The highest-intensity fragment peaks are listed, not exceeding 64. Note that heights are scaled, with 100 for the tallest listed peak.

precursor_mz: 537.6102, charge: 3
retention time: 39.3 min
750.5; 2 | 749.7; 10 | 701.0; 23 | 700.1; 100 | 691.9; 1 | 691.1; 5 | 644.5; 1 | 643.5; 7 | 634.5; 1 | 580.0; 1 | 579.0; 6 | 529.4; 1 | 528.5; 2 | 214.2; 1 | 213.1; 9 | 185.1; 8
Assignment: IVLEGFWDHHVMK
Certainty: 90%
PTMs: none; Formula: C76H111N19O18S; Monoisotopic mass: 1609.8075 Da; Share of listed intensity explained: 81%; Protein match: LysM domain-containing protein (Tb05.45E22.300, Q57Z45); Order taken from the database: G5-K13
Peak assignments:
- 579.0: y9++
- 643.5: y10++
- 700.1: y11++
- 749.7: y12++
- 213.1: b2
- 691.1: y11-H2O++
- 185.1: a2

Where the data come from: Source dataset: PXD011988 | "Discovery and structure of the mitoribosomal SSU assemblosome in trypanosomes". The sample comes from Trypanosoma brucei brucei TREU927. Conditions of this sample: strain: TREU927; material: affinity-purified mitoribosomal small subunit assembly intermediate. Digestion protease: trypsin. Spectrometer: LTQ Orbitrap Elite. MS2 resolution: low (0.5 m/z tolerance).